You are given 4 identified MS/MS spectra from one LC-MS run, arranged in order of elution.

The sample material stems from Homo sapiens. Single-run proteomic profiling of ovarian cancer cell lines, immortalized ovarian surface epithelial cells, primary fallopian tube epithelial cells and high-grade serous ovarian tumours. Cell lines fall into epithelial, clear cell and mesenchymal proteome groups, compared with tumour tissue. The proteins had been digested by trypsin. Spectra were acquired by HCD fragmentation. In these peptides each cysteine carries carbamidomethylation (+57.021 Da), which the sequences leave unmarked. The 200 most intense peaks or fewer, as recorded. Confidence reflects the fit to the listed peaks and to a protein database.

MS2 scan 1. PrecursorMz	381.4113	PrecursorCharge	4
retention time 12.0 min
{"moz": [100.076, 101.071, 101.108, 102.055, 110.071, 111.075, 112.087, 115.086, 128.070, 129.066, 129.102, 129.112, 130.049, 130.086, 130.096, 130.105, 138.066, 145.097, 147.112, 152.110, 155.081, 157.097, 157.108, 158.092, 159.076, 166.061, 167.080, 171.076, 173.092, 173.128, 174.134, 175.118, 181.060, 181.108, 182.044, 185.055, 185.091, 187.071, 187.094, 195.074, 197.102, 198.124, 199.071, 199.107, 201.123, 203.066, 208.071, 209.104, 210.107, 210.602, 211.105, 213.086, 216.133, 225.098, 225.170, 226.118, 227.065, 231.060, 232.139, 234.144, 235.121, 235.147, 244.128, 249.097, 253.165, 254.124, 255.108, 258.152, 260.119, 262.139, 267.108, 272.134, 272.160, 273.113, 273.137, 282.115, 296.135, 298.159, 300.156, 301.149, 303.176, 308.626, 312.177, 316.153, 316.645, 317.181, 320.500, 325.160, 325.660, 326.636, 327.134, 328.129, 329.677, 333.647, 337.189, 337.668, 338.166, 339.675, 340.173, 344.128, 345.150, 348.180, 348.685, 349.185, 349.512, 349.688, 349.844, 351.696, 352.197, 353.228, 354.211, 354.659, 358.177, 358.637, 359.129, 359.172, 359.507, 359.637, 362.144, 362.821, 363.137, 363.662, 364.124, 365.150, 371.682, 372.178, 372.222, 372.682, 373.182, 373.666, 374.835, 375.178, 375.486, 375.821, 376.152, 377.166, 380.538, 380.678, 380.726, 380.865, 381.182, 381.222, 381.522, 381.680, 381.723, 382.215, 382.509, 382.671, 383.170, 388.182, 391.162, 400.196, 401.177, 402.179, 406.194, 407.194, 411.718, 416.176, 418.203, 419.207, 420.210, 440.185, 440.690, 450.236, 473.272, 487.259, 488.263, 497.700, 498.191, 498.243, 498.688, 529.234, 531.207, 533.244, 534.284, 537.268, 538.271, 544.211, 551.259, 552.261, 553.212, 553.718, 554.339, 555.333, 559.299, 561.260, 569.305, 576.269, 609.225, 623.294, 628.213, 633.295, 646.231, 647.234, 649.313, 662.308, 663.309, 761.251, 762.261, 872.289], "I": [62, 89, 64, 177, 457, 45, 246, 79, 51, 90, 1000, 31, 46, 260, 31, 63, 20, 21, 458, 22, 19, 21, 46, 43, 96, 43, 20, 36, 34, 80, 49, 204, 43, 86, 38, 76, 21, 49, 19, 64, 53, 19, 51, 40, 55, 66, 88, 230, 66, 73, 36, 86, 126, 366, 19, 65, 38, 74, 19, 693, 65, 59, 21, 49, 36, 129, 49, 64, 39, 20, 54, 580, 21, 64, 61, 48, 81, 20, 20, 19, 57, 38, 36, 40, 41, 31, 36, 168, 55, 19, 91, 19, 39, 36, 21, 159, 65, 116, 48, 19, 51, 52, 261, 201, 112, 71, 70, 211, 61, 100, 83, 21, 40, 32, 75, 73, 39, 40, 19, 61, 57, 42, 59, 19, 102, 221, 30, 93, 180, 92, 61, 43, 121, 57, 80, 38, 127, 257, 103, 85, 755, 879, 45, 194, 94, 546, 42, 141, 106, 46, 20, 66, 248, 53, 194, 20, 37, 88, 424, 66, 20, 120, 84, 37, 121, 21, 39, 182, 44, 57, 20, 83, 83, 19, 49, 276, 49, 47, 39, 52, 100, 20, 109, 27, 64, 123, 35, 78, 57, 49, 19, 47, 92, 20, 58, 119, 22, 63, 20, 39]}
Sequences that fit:
* RDEQDDDDKGDSK: very strong
Matched peaks: 101.071: imm Q, 101.108: imm K, 102.055: imm E, 112.087: imm R-NH3, 129.102: y1-H2O, 129.112: a1, 130.086: y1-NH3, 147.112: y1, 216.133: y2-H2O, 234.144: y2, 235.147: y2 M+1, 254.124: b2-H2O, 255.108: b2-NH3, 272.134: b2, 273.137: b2 M+1, 301.149: internal DKG, 316.153: y6-H2O^2, 316.645: y6-NH3^2, 325.160: y6^2, 325.660: y6^2 M+1, 373.666: y7-H2O^2, 388.182: y4-H2O, 401.177: b3, 402.179: b3 M+1, 406.194: y4, 407.194: y4 M+1, 416.176: internal DDKG, 440.185: y8^2, 440.690: y8^2 M+1, 497.700: y9^2, 529.234: b4, 534.284: y5, 553.212: y10-NH3^2, 553.718: y10-NH3^2 M+1, 649.313: y6

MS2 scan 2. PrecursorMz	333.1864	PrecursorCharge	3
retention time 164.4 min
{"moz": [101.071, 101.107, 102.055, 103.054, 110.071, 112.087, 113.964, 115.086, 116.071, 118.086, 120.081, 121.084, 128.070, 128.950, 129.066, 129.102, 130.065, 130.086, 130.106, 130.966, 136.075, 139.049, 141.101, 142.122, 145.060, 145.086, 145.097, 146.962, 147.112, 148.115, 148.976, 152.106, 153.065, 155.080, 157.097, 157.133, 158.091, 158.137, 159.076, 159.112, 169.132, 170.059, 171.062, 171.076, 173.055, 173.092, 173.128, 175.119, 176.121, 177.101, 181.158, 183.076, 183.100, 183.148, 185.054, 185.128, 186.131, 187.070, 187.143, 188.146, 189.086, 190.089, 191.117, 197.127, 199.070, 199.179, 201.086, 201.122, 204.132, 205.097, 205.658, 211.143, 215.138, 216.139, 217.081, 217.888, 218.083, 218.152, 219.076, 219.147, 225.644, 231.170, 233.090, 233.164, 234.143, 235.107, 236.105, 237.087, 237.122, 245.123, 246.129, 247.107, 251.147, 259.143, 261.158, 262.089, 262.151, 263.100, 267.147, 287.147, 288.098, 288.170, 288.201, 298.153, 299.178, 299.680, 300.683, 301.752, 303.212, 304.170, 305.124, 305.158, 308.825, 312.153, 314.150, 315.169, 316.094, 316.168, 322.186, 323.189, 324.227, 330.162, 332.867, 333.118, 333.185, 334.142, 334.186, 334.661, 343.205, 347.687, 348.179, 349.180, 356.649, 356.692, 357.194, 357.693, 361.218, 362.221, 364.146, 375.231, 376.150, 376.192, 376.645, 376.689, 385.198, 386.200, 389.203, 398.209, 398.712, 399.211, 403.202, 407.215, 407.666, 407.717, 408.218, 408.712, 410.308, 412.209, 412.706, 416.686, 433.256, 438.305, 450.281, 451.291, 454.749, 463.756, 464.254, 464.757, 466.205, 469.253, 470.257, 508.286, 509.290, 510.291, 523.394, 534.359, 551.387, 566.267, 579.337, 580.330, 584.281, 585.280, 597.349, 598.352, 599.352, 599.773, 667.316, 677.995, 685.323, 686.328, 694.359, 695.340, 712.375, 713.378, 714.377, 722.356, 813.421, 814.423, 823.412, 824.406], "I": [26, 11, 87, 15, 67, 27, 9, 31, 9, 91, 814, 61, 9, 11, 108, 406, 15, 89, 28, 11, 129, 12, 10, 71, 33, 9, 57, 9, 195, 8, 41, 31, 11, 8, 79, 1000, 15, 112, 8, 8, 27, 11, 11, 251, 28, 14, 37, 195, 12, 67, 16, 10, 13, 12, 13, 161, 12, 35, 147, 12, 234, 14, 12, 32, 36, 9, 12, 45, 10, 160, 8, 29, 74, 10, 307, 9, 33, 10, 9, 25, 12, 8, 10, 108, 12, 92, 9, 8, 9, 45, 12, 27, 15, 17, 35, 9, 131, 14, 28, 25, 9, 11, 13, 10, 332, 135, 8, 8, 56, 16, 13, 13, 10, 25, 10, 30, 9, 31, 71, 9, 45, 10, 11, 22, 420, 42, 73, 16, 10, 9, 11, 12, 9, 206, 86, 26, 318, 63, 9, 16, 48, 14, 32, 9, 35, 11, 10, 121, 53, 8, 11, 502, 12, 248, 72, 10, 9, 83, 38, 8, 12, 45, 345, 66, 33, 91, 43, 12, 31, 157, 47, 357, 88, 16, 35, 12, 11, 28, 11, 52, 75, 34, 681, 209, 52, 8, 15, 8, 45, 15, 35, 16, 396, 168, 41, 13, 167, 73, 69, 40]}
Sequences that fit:
* ALTDFFRK: very strong
Matched peaks: 101.107: imm K, 112.087: imm R-NH3, 120.081: imm F, 121.084: imm F M+1, 129.102: y1-H2O, 130.086: y1-NH3, 130.106: y1-H2O M+1, 147.112: y1, 148.115: y1 M+1, 157.133: a2, 158.137: a2 M+1, 185.128: b2, 186.131: b2 M+1, 187.143: internal LT-CO, 188.146: internal LT-CO M+1, 189.086: internal TD-CO, 190.089: internal TD-CO M+1, 197.127: internal LT-H2O, 199.070: internal TD-H2O, 215.138: internal LT, 216.139: internal LT M+1, 217.081: internal TD, 218.083: internal TD M+1, 225.644: y3^2, 235.107: internal DF-CO, 263.100: internal DF, 299.178: y4^2, 299.680: y4^2 M+1, 303.212: y2, 333.185: parent^3, 347.687: y5-H2O^2, 348.179: y5-NH3^2, 356.692: y5^2, 357.194: y5^2 M+1, 357.693: y5^2 M+2, 364.146: internal TDF, 398.209: y6-H2O^2, 398.712: y6-H2O^2 M+1, 399.211: y6-H2O^2 M+2, 407.215: y6^2, 407.717: y6^2 M+1, 408.218: y6^2 M+2, 433.256: y3-NH3, 450.281: y3, 454.749: y7-H2O^2, 463.756: y7^2, 464.254: y7^2 M+1, 464.757: y7^2 M+2, 566.267: internal DFFR, 579.337: y4-H2O, 597.349: y4, 598.352: y4 M+1, 599.352: y4 M+2, 694.359: y5-H2O, 695.340: b6, 712.375: y5, 713.378: y5 M+1, 714.377: y5 M+2, 813.421: y6, 814.423: y6 M+1

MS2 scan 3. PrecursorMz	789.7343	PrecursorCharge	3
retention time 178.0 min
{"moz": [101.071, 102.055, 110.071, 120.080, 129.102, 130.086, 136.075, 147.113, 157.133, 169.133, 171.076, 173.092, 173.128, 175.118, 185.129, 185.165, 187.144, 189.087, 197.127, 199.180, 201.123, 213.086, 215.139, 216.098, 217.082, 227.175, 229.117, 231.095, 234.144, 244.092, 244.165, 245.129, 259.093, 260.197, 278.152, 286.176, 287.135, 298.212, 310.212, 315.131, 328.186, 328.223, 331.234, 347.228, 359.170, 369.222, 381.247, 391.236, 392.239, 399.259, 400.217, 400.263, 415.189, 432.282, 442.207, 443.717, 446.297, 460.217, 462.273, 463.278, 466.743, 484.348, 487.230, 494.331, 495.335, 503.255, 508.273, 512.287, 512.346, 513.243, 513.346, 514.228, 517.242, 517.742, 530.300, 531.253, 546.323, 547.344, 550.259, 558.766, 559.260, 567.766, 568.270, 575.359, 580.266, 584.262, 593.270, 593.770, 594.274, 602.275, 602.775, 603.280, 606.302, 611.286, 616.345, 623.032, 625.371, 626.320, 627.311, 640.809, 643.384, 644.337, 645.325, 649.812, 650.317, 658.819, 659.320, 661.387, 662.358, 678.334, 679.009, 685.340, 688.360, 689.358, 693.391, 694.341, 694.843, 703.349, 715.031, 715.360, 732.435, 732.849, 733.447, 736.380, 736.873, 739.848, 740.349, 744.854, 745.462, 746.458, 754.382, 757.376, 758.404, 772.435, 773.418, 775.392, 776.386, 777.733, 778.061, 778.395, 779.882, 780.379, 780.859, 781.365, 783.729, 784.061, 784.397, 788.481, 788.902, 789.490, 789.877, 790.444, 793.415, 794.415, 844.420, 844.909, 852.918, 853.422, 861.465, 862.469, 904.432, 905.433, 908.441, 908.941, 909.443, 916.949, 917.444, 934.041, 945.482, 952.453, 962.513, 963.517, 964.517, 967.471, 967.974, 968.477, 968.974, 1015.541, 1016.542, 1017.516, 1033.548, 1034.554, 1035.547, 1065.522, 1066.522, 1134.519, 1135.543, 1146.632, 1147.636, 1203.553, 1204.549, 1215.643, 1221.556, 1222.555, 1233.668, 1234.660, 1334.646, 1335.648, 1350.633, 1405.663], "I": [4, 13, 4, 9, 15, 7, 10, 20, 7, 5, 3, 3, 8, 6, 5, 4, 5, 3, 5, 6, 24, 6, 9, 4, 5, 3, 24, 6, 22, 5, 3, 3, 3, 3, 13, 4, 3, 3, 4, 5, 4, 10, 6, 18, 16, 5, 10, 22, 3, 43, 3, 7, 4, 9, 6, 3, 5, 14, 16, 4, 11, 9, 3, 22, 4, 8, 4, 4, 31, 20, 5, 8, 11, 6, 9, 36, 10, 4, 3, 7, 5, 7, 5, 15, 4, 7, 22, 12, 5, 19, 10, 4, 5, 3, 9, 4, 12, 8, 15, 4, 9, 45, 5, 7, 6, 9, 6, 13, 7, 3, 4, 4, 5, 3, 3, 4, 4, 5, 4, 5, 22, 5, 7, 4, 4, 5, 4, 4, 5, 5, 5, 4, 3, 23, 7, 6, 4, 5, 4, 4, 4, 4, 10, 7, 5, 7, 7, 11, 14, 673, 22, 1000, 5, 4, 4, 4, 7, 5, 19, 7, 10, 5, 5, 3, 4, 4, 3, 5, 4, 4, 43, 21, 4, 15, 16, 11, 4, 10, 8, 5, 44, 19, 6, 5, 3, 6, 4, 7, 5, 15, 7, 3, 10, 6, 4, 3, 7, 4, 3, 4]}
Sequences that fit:
* LRETSTSEETSLATEANTVLSK: very strong
Matched peaks: 102.055: imm E, 129.102: y1-H2O, 130.086: y1-NH3, 147.113: y1, 215.139: y4-NH3^2, 234.144: y2, 286.176: internal LAT, 287.135: internal ANT, 315.131: internal EAN, 347.228: y3, 443.717: b8-H2O^2, 446.297: y4, 508.273: y10-H2O^2, 517.242: b9^2, 517.742: b9^2 M+1, 547.344: y5, 558.766: b10-H2O^2, 567.766: b10^2, 568.270: b10^2 M+1, 602.275: b11-H2O^2, 602.775: b11-H2O^2 M+1, 603.280: b11-H2O^2 M+2, 611.286: b11^2, 658.819: b12-H2O^2, 659.320: b12-H2O^2 M+1, 661.387: y6, 688.360: b6, 689.358: b6 M+1, 694.341: b13-H2O^2, 694.843: b13-H2O^2 M+1, 703.349: b13^2, 744.854: b14-H2O^2, 757.376: b7-H2O, 775.392: b7, 783.729: parent-H2O^3, 784.061: parent-H2O^3 M+1, 784.397: parent-H2O^3 M+2, 861.465: y8, 862.469: y8 M+1, 904.432: b8, 905.433: b8 M+1, 945.482: y9-NH3, 952.453: b18-H2O^2, 962.513: y9, 963.517: y9 M+1, 964.517: y9 M+2, 1015.541: y10-H2O, 1016.542: y10-H2O M+1, 1033.548: y10, 1034.554: y10 M+1, 1134.519: b10, 1146.632: y11, 1147.636: y11 M+1, 1203.553: b11-H2O, 1204.549: b11-H2O M+1, 1221.556: b11, 1222.555: b11 M+1, 1233.668: y12, 1234.660: y12 M+1, 1334.646: b12, 1335.648: b12 M+1

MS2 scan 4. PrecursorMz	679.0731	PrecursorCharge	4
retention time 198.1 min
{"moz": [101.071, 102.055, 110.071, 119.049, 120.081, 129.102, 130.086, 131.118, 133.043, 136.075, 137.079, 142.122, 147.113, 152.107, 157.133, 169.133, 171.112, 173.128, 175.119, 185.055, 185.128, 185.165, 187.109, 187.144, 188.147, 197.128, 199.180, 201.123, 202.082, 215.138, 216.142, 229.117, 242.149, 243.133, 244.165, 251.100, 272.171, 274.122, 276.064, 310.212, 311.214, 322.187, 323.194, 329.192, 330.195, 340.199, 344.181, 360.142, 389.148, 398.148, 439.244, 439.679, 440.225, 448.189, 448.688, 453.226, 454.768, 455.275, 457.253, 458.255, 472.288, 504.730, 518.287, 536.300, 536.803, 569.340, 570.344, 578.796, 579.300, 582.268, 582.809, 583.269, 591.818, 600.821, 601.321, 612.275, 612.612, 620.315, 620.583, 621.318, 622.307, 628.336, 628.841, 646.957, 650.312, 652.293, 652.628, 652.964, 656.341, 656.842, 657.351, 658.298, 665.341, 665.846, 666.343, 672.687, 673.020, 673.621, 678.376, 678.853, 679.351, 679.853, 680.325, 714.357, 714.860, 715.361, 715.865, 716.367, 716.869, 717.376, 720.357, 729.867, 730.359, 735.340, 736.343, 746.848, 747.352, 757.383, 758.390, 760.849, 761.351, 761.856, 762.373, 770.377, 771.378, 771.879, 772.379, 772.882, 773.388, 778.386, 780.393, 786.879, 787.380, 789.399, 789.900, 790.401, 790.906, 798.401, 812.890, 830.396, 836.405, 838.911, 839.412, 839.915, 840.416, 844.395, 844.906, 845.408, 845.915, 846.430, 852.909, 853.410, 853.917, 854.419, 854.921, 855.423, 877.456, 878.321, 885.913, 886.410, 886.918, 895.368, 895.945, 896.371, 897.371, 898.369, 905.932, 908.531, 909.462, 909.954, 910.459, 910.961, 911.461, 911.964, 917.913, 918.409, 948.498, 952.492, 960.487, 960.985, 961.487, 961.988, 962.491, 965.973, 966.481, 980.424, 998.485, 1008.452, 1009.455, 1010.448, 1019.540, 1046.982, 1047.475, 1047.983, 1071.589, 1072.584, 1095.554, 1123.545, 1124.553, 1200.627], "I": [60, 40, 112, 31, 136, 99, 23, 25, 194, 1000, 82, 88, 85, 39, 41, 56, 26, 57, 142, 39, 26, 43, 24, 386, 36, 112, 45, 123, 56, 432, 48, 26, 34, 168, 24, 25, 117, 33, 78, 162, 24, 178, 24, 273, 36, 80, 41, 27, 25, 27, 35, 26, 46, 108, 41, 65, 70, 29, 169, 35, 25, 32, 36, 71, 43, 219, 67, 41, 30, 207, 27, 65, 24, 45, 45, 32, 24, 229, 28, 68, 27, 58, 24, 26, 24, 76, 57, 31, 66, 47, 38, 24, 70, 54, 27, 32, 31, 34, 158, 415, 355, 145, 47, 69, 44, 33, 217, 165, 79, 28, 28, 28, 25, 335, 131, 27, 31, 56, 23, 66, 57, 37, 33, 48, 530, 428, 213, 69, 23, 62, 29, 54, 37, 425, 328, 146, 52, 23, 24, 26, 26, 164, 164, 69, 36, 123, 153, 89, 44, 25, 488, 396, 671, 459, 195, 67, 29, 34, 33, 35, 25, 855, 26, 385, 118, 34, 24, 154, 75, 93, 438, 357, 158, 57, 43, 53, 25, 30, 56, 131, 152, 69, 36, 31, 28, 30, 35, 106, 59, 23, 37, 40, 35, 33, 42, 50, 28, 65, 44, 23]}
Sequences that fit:
* LAHMEPVVAAHVGDNYLCDYQGPR isolated at M+1: strong
Matched peaks: 101.071: imm Q, 102.055: imm E, 110.071: imm H, 133.043: imm C(cam), 136.075: imm Y, 137.079: imm Y M+1, 157.133: a2, 169.133: internal PV-CO, 171.112: internal VA, 175.119: y1, 185.128: b2, 197.128: internal PV, 242.149: internal VAA, 272.171: y2, 274.122: internal LC, 276.064: internal CD, 322.187: b3, 329.192: y3, 330.195: y3 M+1, 389.148: internal LCD, 398.148: internal HME, 439.679: y7-NH3^2, 440.225: y4-NH3, 448.189: y7^2, 448.688: y7^2 M+1, 453.226: b4, 457.253: y4, 458.255: y4 M+1, 504.730: y8^2, 578.796: b11^2, 579.300: b11^2 M+1, 582.268: b5, 583.269: b5 M+1, 620.315: y5, 621.318: y5 M+1, 628.336: b12^2, 628.841: b12^2 M+1, 714.357: b14^2, 714.860: b14^2 M+1, 715.361: b14^2 M+2, 735.340: y6, 736.343: y6 M+1, 762.373: b15-H2O^2, 771.378: b15^2, 771.879: b15^2 M+1, 772.379: b15^2 M+2, 772.882: b15^2 M+3, 778.386: b7, 844.395: b16-NH3^2, 852.909: b16^2, 853.410: b16^2 M+1, 853.917: b16^2 M+2, 854.419: b16^2 M+3, 877.456: b8, 895.368: y7, 896.371: y7 M+1, 897.371: y7 M+2, 898.369: y7 M+3, 948.498: b9, 1008.452: y8, 1009.455: y8 M+1, 1019.540: b10, 1046.982: b19^2, 1047.475: b19^2 M+1, 1047.983: b19^2 M+2